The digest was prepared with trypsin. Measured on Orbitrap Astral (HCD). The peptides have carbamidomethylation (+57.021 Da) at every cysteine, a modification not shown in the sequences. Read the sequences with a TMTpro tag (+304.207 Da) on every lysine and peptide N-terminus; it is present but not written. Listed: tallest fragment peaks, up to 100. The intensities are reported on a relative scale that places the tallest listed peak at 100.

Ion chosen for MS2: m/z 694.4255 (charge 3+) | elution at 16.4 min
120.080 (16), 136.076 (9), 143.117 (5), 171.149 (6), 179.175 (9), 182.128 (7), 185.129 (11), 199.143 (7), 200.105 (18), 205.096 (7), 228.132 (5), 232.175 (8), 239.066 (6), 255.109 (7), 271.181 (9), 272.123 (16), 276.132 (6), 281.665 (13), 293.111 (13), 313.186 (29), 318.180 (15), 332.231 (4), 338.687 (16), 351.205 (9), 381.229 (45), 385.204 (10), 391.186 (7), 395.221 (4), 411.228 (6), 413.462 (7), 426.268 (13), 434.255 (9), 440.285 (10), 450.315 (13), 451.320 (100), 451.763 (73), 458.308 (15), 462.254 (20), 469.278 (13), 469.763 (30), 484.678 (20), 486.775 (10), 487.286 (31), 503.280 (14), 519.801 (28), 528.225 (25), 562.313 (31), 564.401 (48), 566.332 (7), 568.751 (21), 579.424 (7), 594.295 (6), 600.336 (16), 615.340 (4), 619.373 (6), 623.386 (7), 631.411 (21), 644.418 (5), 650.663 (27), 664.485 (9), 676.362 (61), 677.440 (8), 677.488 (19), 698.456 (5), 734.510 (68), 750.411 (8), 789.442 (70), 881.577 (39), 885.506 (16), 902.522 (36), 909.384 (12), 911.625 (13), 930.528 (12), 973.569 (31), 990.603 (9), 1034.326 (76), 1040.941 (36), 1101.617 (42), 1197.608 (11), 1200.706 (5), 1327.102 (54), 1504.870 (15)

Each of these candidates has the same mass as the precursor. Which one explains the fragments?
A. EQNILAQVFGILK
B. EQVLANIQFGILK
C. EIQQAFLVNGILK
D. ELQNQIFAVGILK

A, EQNILAQVFGILK. For the b and y ions, the match counts are 13 for A, 8 for B, 5 for C and 6 for D.

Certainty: 99%
Peak assignments:
* 120.080 = immonium F
* 313.186 = internal LAQ
* 318.180 = internal FGI
* 426.268 = internal ILAQ
* 434.255 = b1
* 451.320 = y1
* 469.278 = internal QNIL
* 562.313 = b2
* 564.401 = y2
* 676.362 = b3
* 677.488 = y3
* 734.510 = y4
* 789.442 = b4
* 881.577 = y5
* 885.506 = b5-NH3
* 902.522 = b5
* 973.569 = b6
* 1101.617 = b7
* 1200.706 = b8